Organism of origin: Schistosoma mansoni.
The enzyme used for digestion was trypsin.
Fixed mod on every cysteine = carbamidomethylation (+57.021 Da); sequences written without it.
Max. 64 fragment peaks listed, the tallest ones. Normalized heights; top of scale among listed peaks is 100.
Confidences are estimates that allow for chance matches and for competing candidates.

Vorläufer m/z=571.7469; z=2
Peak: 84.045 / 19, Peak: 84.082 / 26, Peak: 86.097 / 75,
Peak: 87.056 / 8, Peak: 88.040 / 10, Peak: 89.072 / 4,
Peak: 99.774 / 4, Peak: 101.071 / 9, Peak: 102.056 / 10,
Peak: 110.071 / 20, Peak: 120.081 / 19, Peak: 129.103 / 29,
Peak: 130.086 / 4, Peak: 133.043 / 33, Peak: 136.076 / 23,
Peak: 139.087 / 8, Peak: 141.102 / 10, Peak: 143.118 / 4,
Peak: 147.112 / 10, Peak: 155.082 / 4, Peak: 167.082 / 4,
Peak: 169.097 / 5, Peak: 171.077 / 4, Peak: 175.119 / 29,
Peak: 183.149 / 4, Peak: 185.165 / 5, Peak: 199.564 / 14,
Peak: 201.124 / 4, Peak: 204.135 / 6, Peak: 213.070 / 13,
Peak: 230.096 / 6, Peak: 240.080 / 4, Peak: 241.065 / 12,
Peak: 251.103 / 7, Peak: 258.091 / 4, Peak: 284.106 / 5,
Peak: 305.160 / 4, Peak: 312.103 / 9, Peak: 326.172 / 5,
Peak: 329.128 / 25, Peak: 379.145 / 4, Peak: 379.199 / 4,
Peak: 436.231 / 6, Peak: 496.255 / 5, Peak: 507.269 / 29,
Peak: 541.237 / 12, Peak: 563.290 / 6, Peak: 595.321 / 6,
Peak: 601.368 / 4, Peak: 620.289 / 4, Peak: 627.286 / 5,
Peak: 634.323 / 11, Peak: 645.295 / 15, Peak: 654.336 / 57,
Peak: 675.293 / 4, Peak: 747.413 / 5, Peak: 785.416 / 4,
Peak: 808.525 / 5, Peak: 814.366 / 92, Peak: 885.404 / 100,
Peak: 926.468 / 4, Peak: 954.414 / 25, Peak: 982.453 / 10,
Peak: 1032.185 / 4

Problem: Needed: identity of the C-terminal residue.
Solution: Residue: arginine (R).

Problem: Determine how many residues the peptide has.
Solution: The peptide has 9 residues.

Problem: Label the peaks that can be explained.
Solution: y1 +R at 175.119, y3 +NF at 436.231, y4 +A at 507.269, y5 +F at 654.336, y6 +C at 814.366, y7 +A at 885.404, y8 +P at 982.453, b2 +CP at 258.091, b3 +A at 329.128, y2-NH3 at 305.160, b2-H2O at 240.080, a1 at 133.043, a2 at 230.096, PA-CO internal at 141.102, PA internal at 169.097, ACF internal at 379.145, N immonium at 87.056, F immonium at 120.081

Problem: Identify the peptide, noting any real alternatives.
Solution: CPACFANFR (confidence 0.99)